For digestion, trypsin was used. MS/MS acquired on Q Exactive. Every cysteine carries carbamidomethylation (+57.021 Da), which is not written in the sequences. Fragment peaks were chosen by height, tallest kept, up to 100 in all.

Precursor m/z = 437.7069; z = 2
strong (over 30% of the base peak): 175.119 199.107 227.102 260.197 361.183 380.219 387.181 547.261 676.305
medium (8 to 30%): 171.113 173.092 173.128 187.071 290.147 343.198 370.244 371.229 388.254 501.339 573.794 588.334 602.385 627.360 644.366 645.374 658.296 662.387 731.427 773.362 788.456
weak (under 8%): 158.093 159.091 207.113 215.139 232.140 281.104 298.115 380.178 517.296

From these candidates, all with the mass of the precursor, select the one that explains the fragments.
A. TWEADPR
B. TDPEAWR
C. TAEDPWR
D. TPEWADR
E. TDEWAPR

Final answer: D, TPEWADR.

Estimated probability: 99%
Matched peaks: 547.261: y4 | 175.119: y1 | 676.305: y5 | 199.107: b2 | 387.181: y6++ | 361.183: y3 | 227.102: int. PE | 773.362: y6 | 658.296: y5-H2O | 171.113: a2 | 187.071: int. AD | 290.147: y2 | 159.091: W immonium | 158.093: y1-NH3